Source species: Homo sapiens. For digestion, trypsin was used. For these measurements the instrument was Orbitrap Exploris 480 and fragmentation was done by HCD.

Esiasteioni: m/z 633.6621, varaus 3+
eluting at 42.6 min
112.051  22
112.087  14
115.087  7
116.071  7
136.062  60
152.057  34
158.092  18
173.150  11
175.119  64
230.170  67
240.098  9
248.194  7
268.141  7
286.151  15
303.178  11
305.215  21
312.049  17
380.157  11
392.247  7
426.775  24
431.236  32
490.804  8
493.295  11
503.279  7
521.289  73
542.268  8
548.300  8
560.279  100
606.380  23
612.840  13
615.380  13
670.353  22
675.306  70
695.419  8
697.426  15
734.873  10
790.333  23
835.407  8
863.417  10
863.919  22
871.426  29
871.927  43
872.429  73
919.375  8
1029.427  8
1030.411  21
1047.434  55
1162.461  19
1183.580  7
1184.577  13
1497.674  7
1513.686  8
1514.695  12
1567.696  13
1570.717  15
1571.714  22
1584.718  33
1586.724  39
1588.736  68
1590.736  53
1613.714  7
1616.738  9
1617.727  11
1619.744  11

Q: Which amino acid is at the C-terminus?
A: R, that is, arginine.

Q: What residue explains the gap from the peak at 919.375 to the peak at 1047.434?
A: The distance between the peaks is 128.059, which fits the residue mass of glutamine (Q), 128.059.

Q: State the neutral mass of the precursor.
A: Take the m/z, subtract 1.00728, multiply what remains by 3, and you get 1897.964 Da.

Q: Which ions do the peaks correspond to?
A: {"175.119": "y_1", "303.178": "y_2", "431.236": "y_3", "560.279": "y_4", "675.306": "y_5", "790.333": "y_6", "919.375": "y_7", "1047.434": "y_8", "1162.461": "y_9", "426.775": "b_2(2+)", "490.804": "b_3(2+)", "612.840": "b_5(2+)", "670.353": "b_6(2+)", "734.873": "b_7(2+)", "158.092": "y_1-NH3", "286.151": "y_2-NH3", "542.268": "y_4-H2O", "1029.427": "y_8-H2O", "1030.411": "y_8-NH3", "112.087": "immonium R-NH3", "305.215": "tag ion"}

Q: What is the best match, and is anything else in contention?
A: [TMTpro]-K[TMTpro]DQEDDEQQR
Match probability: 0.99
Next best: nothing close

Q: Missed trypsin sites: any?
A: 1, located after K1.

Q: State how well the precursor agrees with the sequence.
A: The calculated m/z comes out at 633.6615, for an error of +0.9 ppm.

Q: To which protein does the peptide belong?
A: Rab GTPase-binding effector protein 1 (RABEP1, Q15276), residues 319 to 328.

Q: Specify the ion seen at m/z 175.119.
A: For m/z 175.119, the assignment is y_1: the last residue (R), charge 1+.